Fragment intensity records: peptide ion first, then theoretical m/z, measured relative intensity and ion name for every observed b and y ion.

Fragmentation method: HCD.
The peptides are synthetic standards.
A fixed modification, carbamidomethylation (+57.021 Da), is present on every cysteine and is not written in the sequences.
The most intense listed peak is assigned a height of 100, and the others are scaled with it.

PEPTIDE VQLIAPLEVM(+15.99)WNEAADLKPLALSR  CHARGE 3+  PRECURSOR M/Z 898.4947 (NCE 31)
• 228.1343 ... 100 "b2"
• 656.4090 ... 74 "y6"
• 341.2183 ... 69 "b3"
• 1085.0723 ... 68 "y19++"
• 1120.5908 ... 32 "y20++"
• 897.5880 ... 30 "y8"
• 1397.7747 ... 16 "y13"
• 1154.6892 ... 15 "y11"
• 1083.6521 ... 14 "y10"
• 784.5040 ... 13 "y7"
• 1012.6149 ... 13 "y9"
• 1583.8540 ... 12 "y14"
• 865.9484 ... 11 "y15++"
• 454.3024 ... 10 "b4"
• 915.4825 ... 9 "y16++"
• 980.0038 ... 9 "y17++"
• 1283.7318 ... 9 "y12"
• 1177.1328 ... 8 "y21++"
• 262.1510 ... 7 "y2"
• 375.2350 ... 6 "y3"
• 446.2722 ... 6 "y4"
• 525.3395 ... 6 "b5"
• 1730.8894 ... 6 "y15"
• 175.1190 ... 5 "y1"
• 792.4307 ... 5 "y14++"
• 1233.6749 ... 5 "y22++"
• 1036.5459 ... 4 "y18++"
• 699.3910 ... 2 "y13++"

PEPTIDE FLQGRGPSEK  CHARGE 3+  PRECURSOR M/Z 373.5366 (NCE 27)
• 429.7250 ... 100 "y8++"
• 486.2671 ... 88 "y9++"
• 365.6957 ... 24 "y7++"
• 147.1128 ... 21 "y1"
• 730.3842 ... 17 "y7"
• 261.1598 ... 10 "b2"
• 276.1554 ... 4 "y2"
• 517.2617 ... 4 "y5"
• 858.4428 ... 4 "y8"
• 460.2402 ... 3 "y4"
• 363.1874 ... 2 "y3"
• 843.4471 ... 2 "b8"

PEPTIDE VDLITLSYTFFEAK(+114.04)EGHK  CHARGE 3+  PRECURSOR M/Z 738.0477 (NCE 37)
• 215.1026 ... 100 "b2"
• 1059.5217 ... 95 "y8"
• 1206.5902 ... 91 "y9"
• 328.1867 ... 87 "b3"
• 783.4108 ... 83 "y6"
• 912.4534 ... 77 "y7"
• 1307.6378 ... 64 "y10"
• 712.3737 ... 50 "y5"
• 470.2358 ... 42 "y4"
• 341.1932 ... 40 "y3"
• 1470.7012 ... 24 "y11"
• 1557.7333 ... 24 "y12"
• 147.1128 ... 23 "y1"
• 530.2645 ... 18 "y8++"
• 871.9536 ... 15 "b14++"
• 886.4361 ... 13 "y14++"
• 654.3226 ... 12 "y10++"
• 735.8542 ... 12 "y11++"
• 779.3702 ... 11 "y12++"
• 603.7988 ... 9 "y9++"

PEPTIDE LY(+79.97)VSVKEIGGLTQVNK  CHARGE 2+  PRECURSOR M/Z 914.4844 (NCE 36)
• 357.1210 ... 100 "b2"
• 456.1894 ... 45 "b3"
• 261.1557 ... 42 "y2"
• 543.2214 ... 29 "b4"
• 147.1128 ... 27 "y1"
• 816.4574 ... 27 "y8"
• 589.3304 ... 18 "y5"
• 1058.5841 ... 17 "y10"
• 1186.6790 ... 16 "y11"
• 360.2242 ... 15 "y3"
• 899.4274 ... 15 "b7"
• 1372.7794 ... 9 "y13"
• 642.2899 ... 8 "b5"
• 929.5414 ... 8 "y9"
• 759.4359 ... 5 "y7"
• 488.2827 ... 4 "y4"

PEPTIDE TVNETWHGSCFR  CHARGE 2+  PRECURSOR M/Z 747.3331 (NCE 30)
• 647.2751 ... 100 "y10++"
• 763.3304 ... 91 "y6"
• 626.2715 ... 75 "y5"
• 949.4097 ... 52 "y7"
• 1050.4574 ... 41 "y8"
• 1293.5430 ... 36 "y10"
• 201.1234 ... 25 "b2"
• 696.8093 ... 17 "y11++"
• 1179.5000 ... 17 "y9"
• 525.7324 ... 9 "y8++"
• 590.2537 ... 9 "y9++"
• 868.3948 ... 8 "b7"
• 315.1663 ... 7 "b3"
• 175.1190 ... 6 "y1"
• 475.2085 ... 6 "y7++"
• 569.2501 ... 5 "y4"
• 444.2089 ... 4 "b4"
• 482.2180 ... 4 "y3"

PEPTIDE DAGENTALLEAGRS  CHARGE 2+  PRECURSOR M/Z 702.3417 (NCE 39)
• 187.0713 ... 100 "b2"
• 632.3362 ... 83 "y6"
• 745.4203 ... 78 "y7"
• 390.2096 ... 77 "y4"
• 816.4574 ... 67 "y8"
• 519.2521 ... 64 "y5"
• 244.0928 ... 49 "b3"
• 1031.5480 ... 39 "y10"
• 917.5051 ... 33 "y9"
• 319.1725 ... 23 "y3"
• 373.1354 ... 10 "b4"
• 1217.6121 ... 6 "y12"
• 262.1510 ... 5 "y2"
• 1160.5906 ... 4 "y11"
• 659.2631 ... 3 "b7"
• 487.1783 ... 2 "b5"
• 588.2260 ... 2 "b6"